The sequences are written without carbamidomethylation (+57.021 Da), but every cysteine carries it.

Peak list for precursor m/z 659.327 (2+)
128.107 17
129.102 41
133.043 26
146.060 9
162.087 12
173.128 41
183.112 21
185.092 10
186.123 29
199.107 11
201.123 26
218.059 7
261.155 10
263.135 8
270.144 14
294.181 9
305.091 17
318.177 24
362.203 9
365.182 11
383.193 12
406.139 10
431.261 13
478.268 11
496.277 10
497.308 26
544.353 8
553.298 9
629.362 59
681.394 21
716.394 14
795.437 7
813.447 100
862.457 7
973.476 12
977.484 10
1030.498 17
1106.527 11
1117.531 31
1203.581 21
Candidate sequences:
1. VTSGCPSPTLGKN | 99%
Modified residues: only the fixed ones
Molecular formula: C54H92N16O20S
Calculated mass: 1316.6395 Da
Share of listed intensity explained: 73%
Bond coverage: 9 of 12
Source protein: Aminomethyltransferase (gcst-1, Q22968)
Organism: Caenorhabditis elegans
Neutral mass: 1316.639 Da
Stretches of unproven order: V1-T2, P8-T9, K12-N13
Assignments:
mz,ion
133.043,imm. C(cam)
173.128,a2
183.112,b2-H2O
185.092,int PS
186.123,int GK
199.107,int PT
201.123,b2
218.059,int GC
261.155,y2
270.144,b3-H2O
305.091,int SGC
318.177,y3
383.193,int PSPT
406.139,int TSGC
431.261,y4
496.277,int PSPTL
497.308,int PTLGK
553.298,int PSPTLG
629.362,y6
716.394,y7
795.437,y8-H2O
813.447,y8
973.476,y9
1030.498,y10
1117.531,y11

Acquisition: Taxon: Caenorhabditis elegans. Conditions of this sample: strain: syp-4::ha(ie29); gfp::cosa-1(meIs8); genotype: HA-tagged SYP-4, GFP-tagged COSA-1; material: meiotic nuclei from germline; time: young adult (48 hours after L1); medium: peptone-enriched nematode growth medium with E. coli OP50; treatment: bait: anti-HA antibody (SYP-4::HA); extract: anti-HA immunoprecipitation, in-gel digestion. Digested with chymotrypsin.